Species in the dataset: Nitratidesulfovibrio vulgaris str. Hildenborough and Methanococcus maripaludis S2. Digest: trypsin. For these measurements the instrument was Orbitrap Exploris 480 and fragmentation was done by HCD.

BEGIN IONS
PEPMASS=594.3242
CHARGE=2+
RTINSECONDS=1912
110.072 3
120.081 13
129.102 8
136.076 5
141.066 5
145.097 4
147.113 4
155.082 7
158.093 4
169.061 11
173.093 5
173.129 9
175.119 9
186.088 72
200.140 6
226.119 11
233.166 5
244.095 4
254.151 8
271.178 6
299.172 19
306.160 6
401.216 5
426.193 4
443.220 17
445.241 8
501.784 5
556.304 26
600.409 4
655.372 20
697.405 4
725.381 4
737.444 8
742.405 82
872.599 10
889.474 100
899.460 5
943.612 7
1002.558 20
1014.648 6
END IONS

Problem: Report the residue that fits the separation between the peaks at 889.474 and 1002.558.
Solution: Observed 113.084, residue mass 113.084, matched to leucine or isoleucine (L/I).

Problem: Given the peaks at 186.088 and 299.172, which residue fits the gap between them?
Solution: With a residue mass of 113.084, leucine or isoleucine (L/I) matches the gap of 113.084.

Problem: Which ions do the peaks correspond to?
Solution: {"imm. H": 110.072, "imm. F": 120.081, "a2": 158.093, "b2-NH3": 169.061, "y1": 175.119, "b2": 186.088, "a3": 271.178, "b3": 299.172, "y2": 306.160, "y3-NH3": 426.193, "y3": 443.220, "y7(2+)": 445.241, "y8(2+)": 501.784, "y4": 556.304, "y5": 655.372, "y6-NH3": 725.381, "y6": 742.405, "y7": 889.474, "y8": 1002.558}

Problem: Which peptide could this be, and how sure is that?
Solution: ANIFSVIHMR, probability 99%

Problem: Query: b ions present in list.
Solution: b2 and b3.

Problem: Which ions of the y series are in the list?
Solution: y1, y2, y3, y4, y5, y6, y7 and y8.